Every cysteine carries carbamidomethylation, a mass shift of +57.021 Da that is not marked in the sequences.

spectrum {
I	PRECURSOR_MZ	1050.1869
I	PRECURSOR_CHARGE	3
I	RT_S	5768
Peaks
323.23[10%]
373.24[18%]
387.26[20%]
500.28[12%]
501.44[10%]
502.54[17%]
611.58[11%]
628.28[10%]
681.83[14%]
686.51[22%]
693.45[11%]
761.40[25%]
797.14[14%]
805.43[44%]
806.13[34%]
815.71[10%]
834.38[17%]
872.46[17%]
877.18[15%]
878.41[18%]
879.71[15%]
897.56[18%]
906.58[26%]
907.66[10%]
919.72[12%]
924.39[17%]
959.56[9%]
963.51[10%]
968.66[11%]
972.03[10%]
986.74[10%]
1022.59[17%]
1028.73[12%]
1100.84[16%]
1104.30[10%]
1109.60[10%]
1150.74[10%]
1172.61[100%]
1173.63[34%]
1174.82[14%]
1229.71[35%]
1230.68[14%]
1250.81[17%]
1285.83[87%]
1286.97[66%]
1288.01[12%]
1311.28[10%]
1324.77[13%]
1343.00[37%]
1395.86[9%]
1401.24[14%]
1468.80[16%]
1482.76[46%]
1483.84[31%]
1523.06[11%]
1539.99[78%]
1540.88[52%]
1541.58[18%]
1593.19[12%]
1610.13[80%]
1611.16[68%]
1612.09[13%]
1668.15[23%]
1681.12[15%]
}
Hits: no confident match

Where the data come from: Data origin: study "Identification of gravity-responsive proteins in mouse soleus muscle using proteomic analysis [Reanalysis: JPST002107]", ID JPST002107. In terms of species, the sample is from Mus musculus. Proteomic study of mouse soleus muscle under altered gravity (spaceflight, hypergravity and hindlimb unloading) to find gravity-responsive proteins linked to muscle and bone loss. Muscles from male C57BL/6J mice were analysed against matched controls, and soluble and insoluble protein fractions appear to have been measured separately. Recorded for this sample: strain: C57BL/6J; material: soleus muscle; treatment: spaceflight. The proteins were cleaved with trypsin. The mass spectrometer was LTQ Orbitrap Elite. Fragment tolerance: 0.5 m/z.